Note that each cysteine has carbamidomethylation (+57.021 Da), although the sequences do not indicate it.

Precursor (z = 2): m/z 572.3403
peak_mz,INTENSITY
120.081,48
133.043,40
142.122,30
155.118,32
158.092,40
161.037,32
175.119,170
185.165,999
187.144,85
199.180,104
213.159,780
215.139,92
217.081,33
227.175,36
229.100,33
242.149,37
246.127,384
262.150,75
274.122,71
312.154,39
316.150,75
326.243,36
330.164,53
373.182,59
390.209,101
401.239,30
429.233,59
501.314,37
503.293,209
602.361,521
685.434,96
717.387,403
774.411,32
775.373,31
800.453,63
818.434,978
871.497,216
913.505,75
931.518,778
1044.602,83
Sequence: VLITDVLQSR
Assignment confidence: firm
Modifications: none
Molecular formula: C50H90N14O16
Theoretical neutral mass: 1142.6659 Da
Explained intensity: 83%
Backbone bonds with an ion: 9 of 9
Order not shown by the fragments: none
Peak labels: y(1) (175.119); y(2) (262.150); y(3) (390.209); y(4) (503.293); y(5) (602.361); y(6) (717.387); y(7) (818.434); y(8) (931.518); y(9) (1044.602); b(2) (213.159); b(3) (326.243); y(1)-NH3 (158.092); y(3)-NH3 (373.182); y(8)-H2O (913.505); a(2) (185.165); internal-IT-CO (187.144); internal-LI-CO (199.180); internal-IT (215.139); internal-TD (217.081); internal-LI (227.175); internal-LQ (242.149); internal-ITD-H2O (312.154); internal-TDV (316.150); internal-ITD (330.164); internal-ITDV (429.233)

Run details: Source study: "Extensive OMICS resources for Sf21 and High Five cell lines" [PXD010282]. Organisms in this study: Spodoptera frugiperda and Trichoplusia ni. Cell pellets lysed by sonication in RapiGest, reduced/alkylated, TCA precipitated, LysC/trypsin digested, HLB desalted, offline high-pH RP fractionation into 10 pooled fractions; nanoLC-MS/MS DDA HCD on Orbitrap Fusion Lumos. Protein cleavage by trypsin. Charge deconvolution was applied to those fragments whose charge was readable.